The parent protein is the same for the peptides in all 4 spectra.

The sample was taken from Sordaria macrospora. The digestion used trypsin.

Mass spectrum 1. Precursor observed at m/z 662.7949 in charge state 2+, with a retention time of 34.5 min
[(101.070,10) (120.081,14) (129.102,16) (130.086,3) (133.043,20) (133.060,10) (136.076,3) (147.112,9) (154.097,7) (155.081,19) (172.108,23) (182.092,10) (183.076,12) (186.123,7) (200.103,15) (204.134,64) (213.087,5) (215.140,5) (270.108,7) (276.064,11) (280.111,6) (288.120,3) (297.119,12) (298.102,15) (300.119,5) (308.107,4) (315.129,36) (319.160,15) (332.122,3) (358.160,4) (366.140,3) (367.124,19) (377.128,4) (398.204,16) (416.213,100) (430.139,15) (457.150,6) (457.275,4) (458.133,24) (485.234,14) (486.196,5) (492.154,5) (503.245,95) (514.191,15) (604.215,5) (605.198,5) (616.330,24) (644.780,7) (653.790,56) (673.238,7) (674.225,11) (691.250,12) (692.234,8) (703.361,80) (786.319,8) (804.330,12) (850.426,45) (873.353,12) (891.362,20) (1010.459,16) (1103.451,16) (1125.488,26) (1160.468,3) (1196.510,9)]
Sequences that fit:
- QADC(+57.02)FSISPDGK [99%]
Peak annotations: 416.213 = y4, 503.245 = y5, 703.361 = y7, 204.134 = y2, 653.790 = parent-H2O++, 850.426 = y8, 315.129 = b3, 1125.488 = y10, 616.330 = y6, 458.133 = b4-NH3, 172.108 = a2, 133.043 = Imm-C(cam), 891.362 = b8-H2O, 1103.451 = b10-H2O, 398.204 = y4-H2O, 1010.459 = y9, 129.102 = y1-H2O, 319.160 = y3, 298.102 = b3-NH3, 200.103 = b2, 485.234 = y5-H2O, 120.081 = Imm-F, 183.076 = b2-NH3, 691.250 = b6-H2O, 297.119 = b3-H2O, 804.330 = b7-H2O, 276.064 = int. DC(+57.02), 182.092 = b2-H2O, 101.070 = a1, 147.112 = y1, 692.234 = b6-NH3, 270.108 = int. PDG, 186.123 = y2-H2O, 280.111 = int. C(+57.02)F-CO, 457.150 = b4-H2O, 605.198 = b5-NH3, 300.119 = int. SPD, 213.087 = int. PD, 604.215 = b5-H2O, 308.107 = int. C(+57.02)F, 130.086 = y1-NH3, 1160.468 = b11-H2O

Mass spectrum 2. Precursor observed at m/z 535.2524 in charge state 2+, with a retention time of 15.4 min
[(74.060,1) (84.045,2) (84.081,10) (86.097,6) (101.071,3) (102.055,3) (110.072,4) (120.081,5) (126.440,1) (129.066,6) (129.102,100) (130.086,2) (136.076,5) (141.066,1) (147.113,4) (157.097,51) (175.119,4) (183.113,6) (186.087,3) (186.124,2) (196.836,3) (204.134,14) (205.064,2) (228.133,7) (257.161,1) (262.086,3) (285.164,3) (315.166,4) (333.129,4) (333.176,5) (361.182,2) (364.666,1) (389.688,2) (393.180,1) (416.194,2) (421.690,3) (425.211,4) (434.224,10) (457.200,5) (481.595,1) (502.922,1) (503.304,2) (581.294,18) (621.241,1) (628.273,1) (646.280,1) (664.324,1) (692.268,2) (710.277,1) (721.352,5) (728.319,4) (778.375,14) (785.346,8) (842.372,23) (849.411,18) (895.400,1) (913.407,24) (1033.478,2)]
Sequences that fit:
- GVAGGM(+15.99)FTEGK [99%]
Peak annotations: 129.102 = a2, 157.097 = b2, 913.407 = y9, 842.372 = y8, 849.411 = y9-CH4SO, 581.294 = y5, 204.134 = y2, 778.375 = y8-CH4SO, 434.224 = y4, 84.081 = Imm-K-NH3, 785.346 = y7, 228.133 = b3, 129.066 = int. AG, 120.081 = Imm-F, 457.200 = y9++, 721.352 = y7-CH4SO, 333.176 = y3, 425.211 = y9-CH4SO++, 147.113 = y1, 315.166 = y3-H2O, 728.319 = y6, 186.087 = int. AGG, 421.690 = y8++, 262.086 = int. GGM(+15.99), 102.055 = Imm-E, 101.071 = int. AG-CO, 389.688 = y8-CH4SO++, 130.086 = y1-NH3, 186.124 = y2-H2O, 205.064 = int. GM(+15.99), 84.045 = Imm-E-H2O, 361.182 = y7-CH4SO++, 393.180 = y7++, 895.400 = y9-H2O, 74.060 = Imm-T, 364.666 = y6++

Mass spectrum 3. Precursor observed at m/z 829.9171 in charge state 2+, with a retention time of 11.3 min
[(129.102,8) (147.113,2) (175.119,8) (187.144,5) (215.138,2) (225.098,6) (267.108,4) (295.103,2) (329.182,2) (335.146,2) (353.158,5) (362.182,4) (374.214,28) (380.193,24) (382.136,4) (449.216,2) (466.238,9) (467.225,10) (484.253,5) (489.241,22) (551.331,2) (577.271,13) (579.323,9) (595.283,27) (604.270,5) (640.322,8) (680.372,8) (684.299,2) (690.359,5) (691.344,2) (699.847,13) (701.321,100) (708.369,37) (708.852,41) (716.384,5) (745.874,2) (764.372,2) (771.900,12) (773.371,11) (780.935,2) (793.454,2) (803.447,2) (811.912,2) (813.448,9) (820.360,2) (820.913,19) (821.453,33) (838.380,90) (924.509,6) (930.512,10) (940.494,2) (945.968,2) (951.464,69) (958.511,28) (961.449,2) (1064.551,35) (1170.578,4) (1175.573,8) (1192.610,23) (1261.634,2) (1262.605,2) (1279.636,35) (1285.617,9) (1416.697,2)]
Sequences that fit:
- IEHSQIIHPDDQAR [99%]
Peak annotations: 701.321 = y6, 838.380 = y7, 951.464 = y8, 708.852 = y12++, 708.369 = b6, 1064.551 = y9, 1279.636 = y11, 821.453 = b7, 958.511 = b8, 374.214 = y3, 595.283 = b5, 380.193 = b3, 1192.610 = y10, 489.241 = y4, 820.913 = parent-H2O++, 699.847 = y12-H2O++, 577.271 = b5-H2O, 773.371 = y13++, 467.225 = b4, 930.512 = a8, 1285.617 = b11, 466.238 = int. HSQI, 680.372 = a6, 1175.573 = y10-NH3, 175.119 = y1, 640.322 = y11++, 225.098 = int. HS, 690.359 = b6-H2O, 604.270 = y5, 353.158 = int. HSQ, 362.182 = b3-H2O, 267.108 = int. EH, 940.494 = b8-H2O, 793.454 = a7, 691.344 = b6-NH3, 764.372 = y13-H2O++, 684.299 = y6-NH3, 1416.697 = y12, 449.216 = b4-H2O, 803.447 = b7-H2O, 329.182 = int. SQI, 335.146 = int. HSQ-H2O, 215.138 = a2, 1262.605 = y11-NH3, 1261.634 = y11-H2O

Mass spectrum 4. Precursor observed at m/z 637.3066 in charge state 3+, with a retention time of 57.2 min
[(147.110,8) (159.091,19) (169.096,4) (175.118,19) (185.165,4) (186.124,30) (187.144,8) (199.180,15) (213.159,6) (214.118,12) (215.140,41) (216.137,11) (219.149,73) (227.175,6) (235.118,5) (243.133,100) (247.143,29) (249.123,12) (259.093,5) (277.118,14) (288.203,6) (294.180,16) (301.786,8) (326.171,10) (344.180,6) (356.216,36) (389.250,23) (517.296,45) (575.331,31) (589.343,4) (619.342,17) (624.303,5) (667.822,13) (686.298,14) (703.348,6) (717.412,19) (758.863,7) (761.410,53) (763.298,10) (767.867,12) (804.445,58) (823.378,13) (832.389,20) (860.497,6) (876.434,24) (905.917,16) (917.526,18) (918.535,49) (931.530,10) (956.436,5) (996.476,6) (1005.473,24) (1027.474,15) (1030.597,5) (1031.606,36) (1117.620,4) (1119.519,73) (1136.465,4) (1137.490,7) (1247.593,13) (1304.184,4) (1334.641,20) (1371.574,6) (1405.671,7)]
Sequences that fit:
- VFEEASKNEDWWTLR [99%]
Peak annotations: 1119.519 = y8, 219.149 = a2, 761.410 = y5, 215.140 = int. TL, 575.331 = y4, 186.124 = y3-H2O++, 247.143 = b2, 1005.473 = y7, 876.434 = y6, 389.250 = y3, 832.389 = y13++, 1334.641 = y10, 175.118 = y1, 159.091 = Imm-W, 905.917 = y14++, 277.118 = int. FE, 1247.593 = y9, 667.822 = y10++, 823.378 = y13-H2O++, 767.867 = y12++, 249.123 = int. FE-CO, 187.144 = int. TL-CO, 1405.671 = y11, 758.863 = y12-H2O++, 703.348 = y11++, 288.203 = y2, 259.093 = int. EE, 624.303 = y9++
Looks chimeric with: LEIISSIPSSVK (2+), giving 243.133 = b2, 356.216 = b3, 517.296 = y5, 717.412 = y7, 804.445 = y8, 917.526 = y9

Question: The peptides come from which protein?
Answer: Amidohydrolase 3 domain-containing protein (SMACR_06116, A0A8S9A1Y2).

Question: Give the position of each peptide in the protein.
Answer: QADCFSISPDGK (78-89), VFEEASKNEDWWTLR (308-322), IEHSQIIHPDDQAR (450-463), GVAGGMFTEGK (569-579).

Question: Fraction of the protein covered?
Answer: 52 out of 650 residues (8%).